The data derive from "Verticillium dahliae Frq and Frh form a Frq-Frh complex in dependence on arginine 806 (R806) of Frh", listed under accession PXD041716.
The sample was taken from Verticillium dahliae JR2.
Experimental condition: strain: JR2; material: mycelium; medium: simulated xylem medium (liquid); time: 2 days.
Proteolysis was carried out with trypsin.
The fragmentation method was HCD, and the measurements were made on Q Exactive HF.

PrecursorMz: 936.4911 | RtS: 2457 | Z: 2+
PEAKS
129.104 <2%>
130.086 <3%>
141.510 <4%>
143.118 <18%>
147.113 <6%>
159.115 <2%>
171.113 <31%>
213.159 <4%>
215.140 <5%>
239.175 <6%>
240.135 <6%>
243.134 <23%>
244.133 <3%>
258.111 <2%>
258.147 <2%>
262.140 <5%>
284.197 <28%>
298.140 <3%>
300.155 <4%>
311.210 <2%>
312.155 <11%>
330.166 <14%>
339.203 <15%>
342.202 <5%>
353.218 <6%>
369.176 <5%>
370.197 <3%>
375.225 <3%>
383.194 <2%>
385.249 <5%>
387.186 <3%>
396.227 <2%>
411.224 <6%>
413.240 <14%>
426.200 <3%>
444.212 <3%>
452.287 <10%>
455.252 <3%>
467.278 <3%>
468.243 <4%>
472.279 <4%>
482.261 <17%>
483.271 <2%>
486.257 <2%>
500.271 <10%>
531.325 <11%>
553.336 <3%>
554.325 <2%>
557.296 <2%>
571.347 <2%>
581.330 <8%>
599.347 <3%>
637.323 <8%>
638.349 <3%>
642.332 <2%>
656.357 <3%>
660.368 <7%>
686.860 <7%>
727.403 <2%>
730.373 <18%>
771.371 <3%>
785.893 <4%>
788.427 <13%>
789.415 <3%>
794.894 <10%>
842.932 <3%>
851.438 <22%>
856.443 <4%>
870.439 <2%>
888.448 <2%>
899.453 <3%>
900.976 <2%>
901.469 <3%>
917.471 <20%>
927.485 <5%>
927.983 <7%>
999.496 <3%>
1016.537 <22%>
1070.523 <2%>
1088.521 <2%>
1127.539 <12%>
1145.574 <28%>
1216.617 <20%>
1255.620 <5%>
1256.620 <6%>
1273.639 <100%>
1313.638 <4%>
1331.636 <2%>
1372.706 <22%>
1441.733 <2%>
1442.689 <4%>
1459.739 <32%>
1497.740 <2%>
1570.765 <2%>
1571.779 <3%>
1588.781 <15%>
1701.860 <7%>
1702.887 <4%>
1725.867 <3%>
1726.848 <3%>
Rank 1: AVLESVGAEVEQERLDK
Confidence: 99%
PTMs: none
Molecular formula: C79H134N22O30
Monoisotopic mass: 1870.9636 Da
Mass error: +2.1 ppm
Explained intensity: 79%
Bond coverage: 16 of 16
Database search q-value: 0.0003
Taxon: Verticillium dahliae
Neutral mass: 1870.968 Da
Stretches of unproven order: none
Matched peaks:
| m/z | ion |
|---|---|
| 129.104 | y1-H2O |
| 130.086 | y1-NH3 |
| 143.118 | a2 |
| 147.113 | y1 |
| 171.113 | b2 |
| 213.159 | int(VL) |
| 215.140 | int(LE-CO) |
| 243.134 | int(LE) |
| 244.133 | y2-H2O |
| 258.111 | int(EQ) |
| 262.140 | y2 |
| 284.197 | b3 |
| 300.155 | int(AEV) |
| 312.155 | int(LES-H2O) |
| 330.166 | int(LES) |
| 342.202 | int(VLE) |
| 375.225 | y3 |
| 413.240 | b4 |
| 472.279 | a5 |
| 482.261 | b5-H2O |
| 500.271 | b5 |
| 531.325 | y4 |
| 581.330 | b6-H2O |
| 637.323 | y11++ |
| 638.349 | b7-H2O |
| 656.357 | b7 |
| 660.368 | y5 |
| 686.860 | y12++ |
| 727.403 | b8 |
| 730.373 | y13++ |
| 785.893 | y14-H2O++ |
| 788.427 | y6 |
| 794.894 | y14++ |
| 851.438 | y15++ |
| 856.443 | b9 |
| 899.453 | y7-H2O |
| 900.976 | y16++ |
| 901.469 | y16++ isotope |
| 917.471 | y7 |
| 927.485 | parent-H2O++ |
| 927.983 | parent-NH3++ |
| 1016.537 | y8 |
| 1145.574 | y9 |
| 1216.617 | y10 |
| 1255.620 | y11-H2O |
| 1256.620 | y11-NH3 |
| 1273.639 | y11 |
| 1372.706 | y12 |
| 1441.733 | y13-H2O |
| 1459.739 | y13 |
| 1570.765 | y14-H2O |
| 1571.779 | y14-H2O isotope |
| 1588.781 | y14 |
| 1701.860 | y15 |
| 1725.867 | b16 |